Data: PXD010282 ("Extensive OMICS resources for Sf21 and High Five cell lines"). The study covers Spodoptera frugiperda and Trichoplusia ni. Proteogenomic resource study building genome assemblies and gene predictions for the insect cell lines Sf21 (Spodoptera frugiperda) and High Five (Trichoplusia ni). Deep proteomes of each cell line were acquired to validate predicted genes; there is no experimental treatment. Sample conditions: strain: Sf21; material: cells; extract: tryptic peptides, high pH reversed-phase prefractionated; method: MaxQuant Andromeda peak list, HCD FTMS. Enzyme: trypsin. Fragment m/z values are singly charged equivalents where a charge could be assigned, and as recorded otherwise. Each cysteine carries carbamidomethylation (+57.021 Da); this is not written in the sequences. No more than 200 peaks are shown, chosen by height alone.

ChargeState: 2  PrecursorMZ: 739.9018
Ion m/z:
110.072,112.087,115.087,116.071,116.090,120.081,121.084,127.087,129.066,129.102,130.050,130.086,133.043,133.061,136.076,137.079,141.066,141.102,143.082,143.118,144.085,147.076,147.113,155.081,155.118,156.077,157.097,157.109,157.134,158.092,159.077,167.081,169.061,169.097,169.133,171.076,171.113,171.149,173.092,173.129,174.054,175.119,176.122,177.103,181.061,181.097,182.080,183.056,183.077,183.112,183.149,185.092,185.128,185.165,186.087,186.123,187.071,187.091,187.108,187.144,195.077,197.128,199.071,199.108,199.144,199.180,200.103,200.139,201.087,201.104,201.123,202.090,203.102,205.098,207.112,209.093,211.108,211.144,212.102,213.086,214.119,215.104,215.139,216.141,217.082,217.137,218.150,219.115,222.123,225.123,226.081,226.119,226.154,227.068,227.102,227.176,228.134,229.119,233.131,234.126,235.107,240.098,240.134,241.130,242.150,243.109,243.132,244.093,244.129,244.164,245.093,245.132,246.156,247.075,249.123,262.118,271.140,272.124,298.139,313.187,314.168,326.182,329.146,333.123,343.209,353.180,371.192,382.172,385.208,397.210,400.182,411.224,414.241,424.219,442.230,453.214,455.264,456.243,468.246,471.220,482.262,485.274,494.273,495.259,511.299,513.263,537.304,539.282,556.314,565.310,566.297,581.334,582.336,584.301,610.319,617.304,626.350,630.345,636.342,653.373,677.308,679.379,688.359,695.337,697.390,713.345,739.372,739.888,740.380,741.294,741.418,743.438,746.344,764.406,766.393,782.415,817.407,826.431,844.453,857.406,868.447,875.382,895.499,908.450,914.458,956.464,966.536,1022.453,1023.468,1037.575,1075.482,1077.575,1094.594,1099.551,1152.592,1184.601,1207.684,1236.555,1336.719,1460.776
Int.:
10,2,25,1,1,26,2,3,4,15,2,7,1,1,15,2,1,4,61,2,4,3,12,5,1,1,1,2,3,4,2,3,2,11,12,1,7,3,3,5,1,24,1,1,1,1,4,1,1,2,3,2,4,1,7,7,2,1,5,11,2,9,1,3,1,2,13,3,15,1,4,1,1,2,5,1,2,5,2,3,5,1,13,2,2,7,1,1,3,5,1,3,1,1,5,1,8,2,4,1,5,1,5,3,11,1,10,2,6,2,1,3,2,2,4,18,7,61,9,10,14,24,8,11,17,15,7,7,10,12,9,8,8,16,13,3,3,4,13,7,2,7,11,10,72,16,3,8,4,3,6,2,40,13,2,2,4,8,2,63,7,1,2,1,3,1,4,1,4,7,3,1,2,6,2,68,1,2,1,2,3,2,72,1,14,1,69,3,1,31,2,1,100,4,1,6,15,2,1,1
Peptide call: AAELGAALEAAPAPAR
Estimated confidence: almost certain, 99%
Lower-ranked matches: none found
Mods: none | Formula: C64H107N19O21 | Monoisotopic mass: 1477.7889 Da | Precursor mass error: +0.1 ppm | Intensity explained: 65% | Protein's organism: Spodoptera frugiperda
Peak labels:
y12: 1094.594
y9: 895.499
y5: 511.299
y10: 966.536
y8: 782.415
y7: 653.373
b3: 272.124
b2: 143.082
y6: 582.336
y11: 1037.575
a2: 115.087
y3-NH3: 326.182
y1: 175.119
y3: 343.209
b6: 513.263
b5-H2O: 424.219
y13: 1207.684
internal-AE: 201.087
internal-AEL: 314.168
b7: 584.301
b5: 442.230
internal-EL-CO: 215.139
internal-GAA: 200.103
y5-NH3: 494.273
internal-LGA: 242.150
internal-AP: 169.097
internal-LGAA: 313.187
b4: 385.208
internal-EL: 243.132
b6-H2O: 495.259
y4: 414.241
internal-LG: 171.113
internal-AELG: 371.192
a6: 485.274
a3: 244.129
b7-H2O: 566.297
y8-H2O: 764.406
internal-EL-H2O: 225.123
internal-AAP: 240.134
internal-GA: 129.066
b2 isotope: 144.085
internal-AP-CO: 141.102
y1-NH3: 158.092
internal-AL: 185.128
y6-NH3: 565.310
internal-AL-CO: 157.134
b8: 697.390
internal-AE-CO: 173.092
internal-LG-CO: 143.118
y7-NH3: 636.342
imm. R-NH3: 112.087
y1-H2O: 157.109
y2: 246.156
b9: 826.431
internal-EL-CO isotope: 216.141
y1 isotope: 176.122
internal-AE-H2O: 183.077
y12-NH3: 1077.575
y14: 1336.719
a2 isotope: 116.090
b8-H2O: 679.379
internal-GAA isotope: 201.104
internal-AE isotope: 202.090